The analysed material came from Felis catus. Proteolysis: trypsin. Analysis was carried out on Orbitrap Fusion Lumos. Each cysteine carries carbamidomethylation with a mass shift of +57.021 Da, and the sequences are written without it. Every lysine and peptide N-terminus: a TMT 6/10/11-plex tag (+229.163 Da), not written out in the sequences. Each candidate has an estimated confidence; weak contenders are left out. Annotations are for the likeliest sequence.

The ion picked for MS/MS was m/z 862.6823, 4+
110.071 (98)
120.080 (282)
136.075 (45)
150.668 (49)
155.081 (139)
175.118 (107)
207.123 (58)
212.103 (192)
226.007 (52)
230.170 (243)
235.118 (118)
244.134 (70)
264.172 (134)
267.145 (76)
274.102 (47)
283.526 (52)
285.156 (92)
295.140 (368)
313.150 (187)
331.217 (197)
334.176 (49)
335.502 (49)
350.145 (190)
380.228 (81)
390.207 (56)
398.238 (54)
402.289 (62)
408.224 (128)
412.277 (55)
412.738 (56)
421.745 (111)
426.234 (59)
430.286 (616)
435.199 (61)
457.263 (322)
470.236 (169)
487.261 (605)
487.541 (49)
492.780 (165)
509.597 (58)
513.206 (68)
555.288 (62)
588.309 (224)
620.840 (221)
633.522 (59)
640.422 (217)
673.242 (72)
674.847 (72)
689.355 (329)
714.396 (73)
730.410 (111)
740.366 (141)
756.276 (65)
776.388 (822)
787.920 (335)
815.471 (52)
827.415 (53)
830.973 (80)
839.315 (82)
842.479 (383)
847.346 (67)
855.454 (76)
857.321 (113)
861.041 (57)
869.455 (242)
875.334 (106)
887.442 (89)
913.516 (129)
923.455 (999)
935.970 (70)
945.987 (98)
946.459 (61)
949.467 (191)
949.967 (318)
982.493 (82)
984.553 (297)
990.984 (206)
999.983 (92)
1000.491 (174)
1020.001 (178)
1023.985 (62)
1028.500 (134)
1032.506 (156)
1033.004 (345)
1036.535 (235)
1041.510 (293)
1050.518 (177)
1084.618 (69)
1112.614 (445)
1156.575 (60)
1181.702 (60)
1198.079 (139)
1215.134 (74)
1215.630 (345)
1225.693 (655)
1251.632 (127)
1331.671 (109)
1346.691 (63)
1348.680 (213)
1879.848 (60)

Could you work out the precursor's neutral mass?
3446.700 Da. Working: subtract the proton mass 1.00728 from the m/z, then multiply by 4.

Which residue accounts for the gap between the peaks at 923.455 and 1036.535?
A gap of 113.080 fits leucine or isoleucine (L/I), residue mass 113.084.

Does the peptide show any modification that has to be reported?
None.

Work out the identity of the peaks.
110.071 = H immonium, 120.080 = F immonium, 136.075 = Y immonium, 155.081 = int PG, 175.118 = y1, 207.123 = int PH-CO, 212.103 = int PGG, 230.170 = tag ion, 235.118 = int PH, 244.134 = y5 2+, 274.102 = int SDA, 313.150 = int TPGG, 331.217 = b1, 350.145 = int PHD, 390.207 = y4, 402.289 = a2, 412.277 = b2-H2O, 426.234 = int PGGTL, 430.286 = b2, 470.236 = y5-NH3, 487.261 = y5, 513.206 = int PHDY, 588.309 = y6, 640.422 = b4, 673.242 = int PHDYC, 674.847 = y14 2+, 689.355 = y7, 730.410 = b12 2+, 776.388 = y8, 787.920 = b13 2+, 842.479 = b6, 869.455 = b14 2+, 913.516 = b7, 923.455 = y9, 949.467 = b15 2+, 949.967 = b15 2+ isotope, 984.553 = b8, 990.984 = b16-H2O 2+, 999.983 = b16 2+, 1000.491 = b16 2+ isotope, 1036.535 = y10, 1041.510 = b17-H2O 2+, 1050.518 = b17 2+, 1084.618 = a9, 1112.614 = b9, 1198.079 = b21-NH3 2+, 1225.693 = b10, 1251.632 = y13, 1348.680 = y14

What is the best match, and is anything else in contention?
- TVPISDAAQLPHDYCTTPGGTLFSTTPGGTR 0.99

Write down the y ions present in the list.
y1, y4, y5, y6, y7, y8, y9, y10, y13 and y14.

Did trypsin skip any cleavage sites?
No site was missed.

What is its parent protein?
Eukaryotic translation initiation factor 4E binding protein 2 (EIF4EBP2, A0ABI7YXI2), residues 21 to 51.